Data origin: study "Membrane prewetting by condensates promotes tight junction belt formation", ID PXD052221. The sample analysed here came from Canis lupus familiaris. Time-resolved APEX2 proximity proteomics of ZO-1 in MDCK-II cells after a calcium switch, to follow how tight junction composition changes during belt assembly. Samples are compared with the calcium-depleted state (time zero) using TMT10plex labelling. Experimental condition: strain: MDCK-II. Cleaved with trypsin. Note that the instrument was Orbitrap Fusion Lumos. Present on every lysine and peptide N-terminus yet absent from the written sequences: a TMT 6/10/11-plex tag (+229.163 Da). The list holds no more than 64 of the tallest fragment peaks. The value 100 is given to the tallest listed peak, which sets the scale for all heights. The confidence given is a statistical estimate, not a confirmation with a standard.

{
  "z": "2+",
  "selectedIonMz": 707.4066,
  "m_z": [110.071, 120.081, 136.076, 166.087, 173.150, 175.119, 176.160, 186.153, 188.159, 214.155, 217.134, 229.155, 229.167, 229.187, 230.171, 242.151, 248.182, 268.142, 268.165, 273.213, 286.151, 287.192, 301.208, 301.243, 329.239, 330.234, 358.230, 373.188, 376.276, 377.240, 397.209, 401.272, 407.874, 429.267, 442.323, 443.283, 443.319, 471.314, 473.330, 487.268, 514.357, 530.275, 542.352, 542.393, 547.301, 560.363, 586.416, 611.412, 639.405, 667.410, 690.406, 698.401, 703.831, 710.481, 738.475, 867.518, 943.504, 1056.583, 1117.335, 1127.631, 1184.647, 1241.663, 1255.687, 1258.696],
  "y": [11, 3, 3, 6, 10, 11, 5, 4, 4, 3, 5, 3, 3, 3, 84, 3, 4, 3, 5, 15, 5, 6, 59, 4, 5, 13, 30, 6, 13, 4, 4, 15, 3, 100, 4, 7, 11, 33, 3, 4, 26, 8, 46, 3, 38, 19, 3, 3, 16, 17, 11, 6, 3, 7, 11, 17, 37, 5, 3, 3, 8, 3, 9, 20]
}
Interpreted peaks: imm. F (120.081) | y1 (175.119) | cleaved tag (230.171) | internal PAV (268.165) | y2-NH3 (286.151) | b1 (287.192) | a2 (330.234) | b2 (358.230) | internal PFQ (373.188) | internal PAVE (397.209) | a3 (443.319) | b3 (471.314) | y4-NH3 (530.275) | y4 (547.301) | a5 (611.412) | b5 (639.405) | p-H2O++ (698.401) | a6 (710.481) | b6 (738.475) | b7 (867.518) | y8 (943.504) | y9 (1056.583) | y10 (1127.631)
Assignment: GALPAVEPFQR
Assignment confidence: 99%
Modified residues: only the fixed ones; Theoretical neutral mass: 1412.7979 Da; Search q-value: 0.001; Protein: DNA-directed RNA polymerases I and III subunit RPAC2 (LOC111092404, A0A8C0T4E8); Location: 228-238; Order taken from the database: P4-A5, P8-Q10